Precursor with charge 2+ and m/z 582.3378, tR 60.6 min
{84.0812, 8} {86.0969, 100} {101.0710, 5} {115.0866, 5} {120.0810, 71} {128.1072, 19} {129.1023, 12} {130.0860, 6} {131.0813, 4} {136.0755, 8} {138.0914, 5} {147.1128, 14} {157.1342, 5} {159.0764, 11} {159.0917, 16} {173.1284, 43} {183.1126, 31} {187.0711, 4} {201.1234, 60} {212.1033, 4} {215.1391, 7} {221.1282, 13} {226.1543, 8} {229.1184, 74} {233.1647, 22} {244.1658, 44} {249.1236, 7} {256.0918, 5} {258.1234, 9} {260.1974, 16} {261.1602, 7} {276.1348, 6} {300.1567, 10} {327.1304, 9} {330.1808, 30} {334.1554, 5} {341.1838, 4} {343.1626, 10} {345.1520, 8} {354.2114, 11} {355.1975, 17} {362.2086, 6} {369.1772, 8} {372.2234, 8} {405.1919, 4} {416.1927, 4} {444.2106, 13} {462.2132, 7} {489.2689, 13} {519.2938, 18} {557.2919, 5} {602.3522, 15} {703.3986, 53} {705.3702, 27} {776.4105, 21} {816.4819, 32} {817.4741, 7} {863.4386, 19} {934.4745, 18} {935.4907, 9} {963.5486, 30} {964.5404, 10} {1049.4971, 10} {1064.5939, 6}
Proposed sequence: VTFLTLNDIK
Reliability: very strong
Modified residues: none; Theoretical neutral mass: 1162.6598 Da; Precursor mass error: +1.1 ppm; Bonds covered: 8 of 9; Observed mass: 1162.661 Da; Order taken from the database: N7-D8
Ions assigned:
84.0812 → imm. K-NH3
86.0969 → imm. L/I
120.0810 → imm. F
129.1023 → y1-H2O
130.0860 → y1-NH3
147.1128 → y1
173.1284 → a2
183.1126 → b2-H2O
201.1234 → b2
215.1391 → LT internal
221.1282 → TF-CO internal
233.1647 → FL-CO internal
249.1236 → TF internal
260.1974 → y2
261.1602 → FL internal
330.1808 → b3-H2O
343.1626 → LND internal
362.2086 → TFL internal
444.2106 → TLND internal
489.2689 → y4
602.3522 → y5
703.3986 → y6
816.4819 → y7
963.5486 → y8
1064.5939 → y9
Probably co-isolated: LDASAWFQPK (2+, m/z 581.80): b2 229.1184, y2 244.1658, b3 300.1567, y3 372.2234, y4 519.2938, y5 705.3702, y6 776.4105, y7 863.4386, y8 934.4745

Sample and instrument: Organism: Maribacter sp. MAR_2009_72. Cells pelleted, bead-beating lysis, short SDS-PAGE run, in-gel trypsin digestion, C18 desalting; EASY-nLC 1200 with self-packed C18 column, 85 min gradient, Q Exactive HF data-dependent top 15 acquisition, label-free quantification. Sample details: strain: MAR_2009_72 (DSM 29384); material: cells; medium: HaHa_100V with 0.3 g/L casamino acids; treatment: galactose; dose: 2 g/L; time: harvest at OD600 0.25. Digestion of the proteins employed trypsin. The peptide ions were fragmented by HCD; the mass spectrometer was Q Exactive HF.